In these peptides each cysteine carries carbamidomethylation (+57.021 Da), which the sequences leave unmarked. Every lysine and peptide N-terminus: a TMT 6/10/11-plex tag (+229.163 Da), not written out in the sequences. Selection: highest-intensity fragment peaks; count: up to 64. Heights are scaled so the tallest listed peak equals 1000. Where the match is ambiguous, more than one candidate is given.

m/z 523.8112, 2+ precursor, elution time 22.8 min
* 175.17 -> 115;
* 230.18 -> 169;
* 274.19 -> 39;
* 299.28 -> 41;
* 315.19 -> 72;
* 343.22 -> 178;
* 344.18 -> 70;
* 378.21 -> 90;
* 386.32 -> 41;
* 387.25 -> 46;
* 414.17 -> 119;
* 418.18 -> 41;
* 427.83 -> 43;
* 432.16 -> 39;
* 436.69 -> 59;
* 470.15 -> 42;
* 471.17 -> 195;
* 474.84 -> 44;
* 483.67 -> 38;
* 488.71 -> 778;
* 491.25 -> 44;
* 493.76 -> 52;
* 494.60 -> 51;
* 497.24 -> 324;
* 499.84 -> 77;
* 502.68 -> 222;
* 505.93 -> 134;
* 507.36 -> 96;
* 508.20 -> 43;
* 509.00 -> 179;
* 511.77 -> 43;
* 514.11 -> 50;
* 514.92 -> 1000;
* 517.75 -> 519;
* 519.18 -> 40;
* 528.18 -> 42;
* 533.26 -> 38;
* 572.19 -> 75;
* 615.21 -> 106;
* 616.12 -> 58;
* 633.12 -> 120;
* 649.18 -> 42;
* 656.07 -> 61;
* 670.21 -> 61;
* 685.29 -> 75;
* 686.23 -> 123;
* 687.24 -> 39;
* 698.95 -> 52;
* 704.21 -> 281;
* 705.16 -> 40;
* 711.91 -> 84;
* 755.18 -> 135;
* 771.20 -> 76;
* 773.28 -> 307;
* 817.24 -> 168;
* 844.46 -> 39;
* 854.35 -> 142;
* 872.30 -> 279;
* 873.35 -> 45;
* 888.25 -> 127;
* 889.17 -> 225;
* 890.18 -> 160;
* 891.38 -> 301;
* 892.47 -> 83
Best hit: LANSASVR 99%
Molecular formula: C41[13C]4H80N13[15N]O14
Cleavages seen: 7 of 7
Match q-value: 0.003
Observed mass: 1045.608 Da
Peak identities:
- 175.17: y1
- 274.19: y2
- 315.19: a1
- 343.22: b1
- 414.17: b2
- 432.16: y4
- 514.92: p-18(2+)
- 519.18: y5
- 528.18: b3
- 615.21: b4
- 633.12: y6
- 686.23: b5
- 704.21: y7
- 705.16: y7 iso1
- 773.28: b6
- 854.35: b7-18
- 872.30: b7
- 873.35: b7 iso1

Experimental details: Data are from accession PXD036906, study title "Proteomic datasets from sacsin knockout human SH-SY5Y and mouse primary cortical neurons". The sample was obtained from Mus musculus. The proteins were cleaved with trypsin. Method used for fragmentation: CID. The fragment scans are low resolution (about ±0.5 m/z).